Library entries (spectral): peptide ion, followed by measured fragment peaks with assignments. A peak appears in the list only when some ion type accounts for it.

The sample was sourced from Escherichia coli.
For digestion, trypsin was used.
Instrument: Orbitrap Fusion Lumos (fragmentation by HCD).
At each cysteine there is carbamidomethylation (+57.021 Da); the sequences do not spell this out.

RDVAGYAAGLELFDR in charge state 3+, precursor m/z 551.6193
175.120 (20) "y1"
290.147 (12) "y2"
367.187 (40) "b7²⁺"
396.718 (9) "y6²⁺"
402.705 (20) "b8²⁺"
431.216 (26) "b9²⁺"
437.216 (50) "y3"
460.747 (13) "y8²⁺"
487.758 (12) "b10²⁺"
499.264 (26) "b5"
661.334 (9) "y5-H2O"
662.328 (69) "b6"
679.343 (87) "y5"
733.366 (63) "b7"
792.428 (22) "y6"
804.403 (27) "b8"
849.449 (85) "y7"
861.424 (100) "b9"
920.486 (31) "y8"
974.507 (13) "b10"
1103.552 (13) "b11"
Estimated probability: 99%

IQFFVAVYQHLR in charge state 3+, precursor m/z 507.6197
175.119 (11) "y1"
225.124 (21) "b2-NH3"
242.151 (53) "b2"
267.150 (17) "internal FF-CO"
288.204 (8) "y2"
295.145 (24) "internal FF"
394.214 (8) "internal FFV"
408.231 (8) "y6²⁺"
425.263 (9) "y3"
443.750 (16) "y7²⁺"
465.251 (14) "internal FFVA"
493.284 (21) "y8²⁺"
553.322 (12) "y4"
566.818 (17) "y9²⁺"
567.321 (17) "y9²⁺ M+1"
640.353 (100) "y10²⁺"
695.872 (15) "y11-NH3²⁺"
696.372 (17) "y11-NH3²⁺ M+1"
704.383 (22) "y11²⁺"
716.387 (44) "y5"
815.455 (26) "y6"
886.492 (48) "y7"
985.561 (22) "y8"
Estimated probability: 99%

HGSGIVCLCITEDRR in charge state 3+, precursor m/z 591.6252
166.114 (46) "y2²⁺"
175.120 (7) "y1"
195.088 (28) "b2"
223.628 (5) "y3²⁺"
331.221 (8) "y2"
585.621 (42) "parent-H2O³⁺"
659.313 (7) "y5-NH3"
746.377 (12) "y12²⁺"
780.888 (7) "y13-H2O²⁺"
789.892 (43) "y13²⁺"
809.392 (8) "y14-H2O²⁺"
818.403 (100) "y14²⁺"
1442.641 (17) "b13"
Estimated probability: 99%